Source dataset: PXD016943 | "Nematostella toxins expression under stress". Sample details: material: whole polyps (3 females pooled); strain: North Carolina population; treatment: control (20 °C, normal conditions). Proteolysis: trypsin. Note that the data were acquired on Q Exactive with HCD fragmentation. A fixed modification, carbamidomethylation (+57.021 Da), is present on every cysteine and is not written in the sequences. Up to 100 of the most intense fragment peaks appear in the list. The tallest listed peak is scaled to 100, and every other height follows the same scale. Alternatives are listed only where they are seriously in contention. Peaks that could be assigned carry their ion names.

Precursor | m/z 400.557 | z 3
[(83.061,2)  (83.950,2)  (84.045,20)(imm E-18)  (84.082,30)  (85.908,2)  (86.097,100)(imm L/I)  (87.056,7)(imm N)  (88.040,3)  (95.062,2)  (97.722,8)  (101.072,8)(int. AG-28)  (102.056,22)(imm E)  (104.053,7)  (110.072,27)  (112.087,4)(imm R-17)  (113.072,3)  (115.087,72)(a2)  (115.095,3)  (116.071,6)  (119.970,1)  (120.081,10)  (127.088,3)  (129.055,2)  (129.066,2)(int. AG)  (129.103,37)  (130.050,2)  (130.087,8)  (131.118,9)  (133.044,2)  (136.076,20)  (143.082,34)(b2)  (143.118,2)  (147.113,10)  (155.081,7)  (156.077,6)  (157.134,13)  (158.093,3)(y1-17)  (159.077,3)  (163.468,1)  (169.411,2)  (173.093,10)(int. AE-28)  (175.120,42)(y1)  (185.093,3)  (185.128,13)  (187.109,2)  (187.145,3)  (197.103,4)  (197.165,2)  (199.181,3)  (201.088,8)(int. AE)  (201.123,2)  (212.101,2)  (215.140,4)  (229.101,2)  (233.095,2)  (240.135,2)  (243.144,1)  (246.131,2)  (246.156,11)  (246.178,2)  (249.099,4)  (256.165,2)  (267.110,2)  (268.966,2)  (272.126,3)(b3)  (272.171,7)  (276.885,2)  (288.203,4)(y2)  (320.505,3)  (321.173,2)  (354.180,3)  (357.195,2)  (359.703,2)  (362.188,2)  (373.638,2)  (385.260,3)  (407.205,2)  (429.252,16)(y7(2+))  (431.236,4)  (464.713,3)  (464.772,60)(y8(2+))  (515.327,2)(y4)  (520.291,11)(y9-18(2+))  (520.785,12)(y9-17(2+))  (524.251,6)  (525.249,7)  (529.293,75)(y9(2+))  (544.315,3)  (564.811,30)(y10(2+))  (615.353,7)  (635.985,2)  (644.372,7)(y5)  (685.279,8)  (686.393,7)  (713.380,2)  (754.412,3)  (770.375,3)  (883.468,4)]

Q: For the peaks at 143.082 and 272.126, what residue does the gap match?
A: The residue matching the gap of 129.044 is glutamate (E), residue mass 129.043.

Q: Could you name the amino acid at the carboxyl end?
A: Arginine, i.e. R.

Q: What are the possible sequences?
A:
  AAEAGRENILR, high

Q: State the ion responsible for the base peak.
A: The annotation at m/z 86.097 is imm L/I, which stands for the immonium ion of leucine or isoleucine.

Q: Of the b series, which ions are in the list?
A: b2 and b3.

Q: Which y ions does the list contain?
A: y1, y2, y4, y5, y7, y8, y9 and y10.